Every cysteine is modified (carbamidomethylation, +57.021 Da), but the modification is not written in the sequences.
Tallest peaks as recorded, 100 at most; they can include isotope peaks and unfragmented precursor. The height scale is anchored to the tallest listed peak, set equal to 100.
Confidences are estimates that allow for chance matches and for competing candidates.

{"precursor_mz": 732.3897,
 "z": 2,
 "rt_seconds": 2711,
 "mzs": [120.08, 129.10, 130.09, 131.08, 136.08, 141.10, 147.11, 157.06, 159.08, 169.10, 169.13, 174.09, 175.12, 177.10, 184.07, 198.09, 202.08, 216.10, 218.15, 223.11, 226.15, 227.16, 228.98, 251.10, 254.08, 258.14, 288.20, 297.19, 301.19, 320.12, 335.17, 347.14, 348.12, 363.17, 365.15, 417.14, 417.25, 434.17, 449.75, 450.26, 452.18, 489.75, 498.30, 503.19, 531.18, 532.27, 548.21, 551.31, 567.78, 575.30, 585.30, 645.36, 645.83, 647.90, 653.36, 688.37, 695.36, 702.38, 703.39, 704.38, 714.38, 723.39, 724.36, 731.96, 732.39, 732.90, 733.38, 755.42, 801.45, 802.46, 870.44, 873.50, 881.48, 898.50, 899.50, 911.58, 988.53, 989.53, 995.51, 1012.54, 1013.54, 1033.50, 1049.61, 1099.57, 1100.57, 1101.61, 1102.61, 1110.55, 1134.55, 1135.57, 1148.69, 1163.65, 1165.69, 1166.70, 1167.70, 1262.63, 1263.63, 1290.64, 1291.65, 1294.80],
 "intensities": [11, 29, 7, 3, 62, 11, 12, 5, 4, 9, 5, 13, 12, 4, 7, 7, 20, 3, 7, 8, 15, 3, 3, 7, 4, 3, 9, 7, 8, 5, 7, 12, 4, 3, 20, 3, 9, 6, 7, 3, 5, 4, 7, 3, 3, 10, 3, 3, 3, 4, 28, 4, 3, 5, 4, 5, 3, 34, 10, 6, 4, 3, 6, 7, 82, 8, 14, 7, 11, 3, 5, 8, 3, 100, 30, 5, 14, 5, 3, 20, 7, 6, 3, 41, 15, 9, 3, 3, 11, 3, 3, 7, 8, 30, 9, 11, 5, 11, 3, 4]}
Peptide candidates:
* GTGFLDGLKVEEAK [0.99]
Modifications: none | Chemical formula: C65H106N16O22 | Calculated mass: 1462.7668 Da | Precursor mass error: -1.3 ppm | Order taken from the database: G1-T2, L5-D6, G7-K9, V10-E12
Matched peaks: 120.08 (Imm-F) | 129.10 (y1-18) | 130.09 (y1-17) | 131.08 (a2) | 147.11 (y1) | 159.08 (b2) | 198.09 (b3-18) | 216.10 (b3) | 218.15 (y2) | 335.17 (a4) | 363.17 (b4) | 551.31 (y10(2+)) | 575.30 (y5) | 653.36 (y12(2+)) | 695.36 (y13-17(2+)) | 723.39 (precursor-18(2+)) | 732.39 (precursor(2+)) | 873.50 (y8) | 1099.57 (b11-18) | 1100.57 (b11-18 iso1) | 1101.61 (y10) | 1102.61 (y10 iso1)

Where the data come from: Sample details: organism: Metallosphaera javensis and Candidatus Micrarchaeota ARM-1; material: whole cells; treatment: co-culture with symbiont ARM-1. Enzyme used for proteolysis: trypsin. Spectra from Orbitrap Exploris 480, fragmentation method HCD.